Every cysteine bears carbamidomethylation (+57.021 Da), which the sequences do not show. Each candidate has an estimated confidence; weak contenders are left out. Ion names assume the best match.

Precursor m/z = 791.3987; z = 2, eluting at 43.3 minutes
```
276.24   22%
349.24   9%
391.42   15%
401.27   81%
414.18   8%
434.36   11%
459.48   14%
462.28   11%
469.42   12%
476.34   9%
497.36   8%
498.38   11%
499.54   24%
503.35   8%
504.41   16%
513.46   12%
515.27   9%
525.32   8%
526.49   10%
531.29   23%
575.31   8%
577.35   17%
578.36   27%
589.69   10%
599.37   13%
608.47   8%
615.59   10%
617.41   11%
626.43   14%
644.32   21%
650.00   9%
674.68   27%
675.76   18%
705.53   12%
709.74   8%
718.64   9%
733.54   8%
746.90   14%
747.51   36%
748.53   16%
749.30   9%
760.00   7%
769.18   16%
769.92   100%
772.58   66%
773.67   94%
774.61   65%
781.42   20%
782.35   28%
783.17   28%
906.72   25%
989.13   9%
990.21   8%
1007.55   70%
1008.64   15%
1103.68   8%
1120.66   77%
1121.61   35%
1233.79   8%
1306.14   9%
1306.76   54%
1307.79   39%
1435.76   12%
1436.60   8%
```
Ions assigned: 276.24 y2, 349.24 b3, 401.27 y6-H2O 2+, 434.36 a4, 462.28 b4, 503.35 b9 2+, 504.41 y8 2+, 575.31 b5, 577.35 y4, 608.47 y10-H2O 2+, 617.41 y10 2+, 674.68 y11 2+, 705.53 y5, 782.35 prec-H2O 2+, 1007.55 y8, 1008.64 y8 13C, 1120.66 y9, 1121.61 y9 13C, 1233.79 y10, 1306.76 b11, 1307.79 b11 13C, 1435.76 b12, 1436.60 b12 13C
Top candidate: FSNIITSNKWDEK (confidence 0.99)
Mods: none | Error: -0.4 ppm | Intensity explained: 41% | Cleavages seen: 8 of 12 | Neutral mass: 1580.783 Da

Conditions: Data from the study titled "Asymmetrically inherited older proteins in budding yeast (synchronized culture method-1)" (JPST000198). This one is from Saccharomyces cerevisiae. Conditions of this sample: material: daughter cells; treatment: alpha-factor synchronization; time: one cell cycle after G1 release; fraction: fraction 11. The protease used was trypsin. Instrument used: LTQ Orbitrap. Fragments were measured at unit resolution, so match them within 0.5 m/z.